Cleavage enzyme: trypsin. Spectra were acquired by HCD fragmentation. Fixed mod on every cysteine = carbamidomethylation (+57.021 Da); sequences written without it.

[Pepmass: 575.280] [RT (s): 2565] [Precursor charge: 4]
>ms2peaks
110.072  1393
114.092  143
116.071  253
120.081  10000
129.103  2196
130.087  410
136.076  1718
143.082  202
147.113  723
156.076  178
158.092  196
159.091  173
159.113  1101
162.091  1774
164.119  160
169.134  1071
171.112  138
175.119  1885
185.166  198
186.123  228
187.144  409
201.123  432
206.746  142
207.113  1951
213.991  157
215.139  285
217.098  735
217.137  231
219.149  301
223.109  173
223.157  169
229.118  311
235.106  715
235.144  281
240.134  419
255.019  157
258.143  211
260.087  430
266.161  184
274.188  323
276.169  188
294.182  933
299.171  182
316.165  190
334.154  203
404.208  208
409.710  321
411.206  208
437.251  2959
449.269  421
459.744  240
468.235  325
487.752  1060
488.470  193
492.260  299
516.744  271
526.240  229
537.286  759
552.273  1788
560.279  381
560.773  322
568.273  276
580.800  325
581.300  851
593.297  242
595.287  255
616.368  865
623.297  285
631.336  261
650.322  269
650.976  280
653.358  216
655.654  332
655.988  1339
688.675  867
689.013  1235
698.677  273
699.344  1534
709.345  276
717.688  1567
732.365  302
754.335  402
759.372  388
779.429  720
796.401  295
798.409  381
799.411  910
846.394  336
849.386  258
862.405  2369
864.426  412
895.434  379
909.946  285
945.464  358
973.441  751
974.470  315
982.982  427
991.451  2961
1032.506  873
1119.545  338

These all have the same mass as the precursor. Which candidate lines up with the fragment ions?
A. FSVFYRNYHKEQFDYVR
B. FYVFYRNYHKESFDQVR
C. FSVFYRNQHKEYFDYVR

Option C. Matching b and y ions: 11 for A, 3 for B and 15 for C.

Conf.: 0.90
Fragment ions: 110.07: Imm-H; 120.08: Imm-F; 136.08: Imm-Y; 158.09: y1-NH3; 175.12: y1; 207.11: a2; 217.10: b2-H2O; 235.11: b2; 240.13: int KE-H2O; 258.14: int KE; 266.16: int HK; 274.19: y2; 316.17: b3-H2O; 437.25: y3; 552.27: y4; 560.28: y8++; 568.27: int KEYF; 655.65: y14+++; 688.68: y15+++; 689.01: y15+++ isotope; 699.34: y5; 717.69: y16+++; 862.41: y6; 973.44: y7-H2O; 974.47: y14-NH3++; 982.98: y14++; 991.45: y7; 1032.51: y15++; 1119.55: y8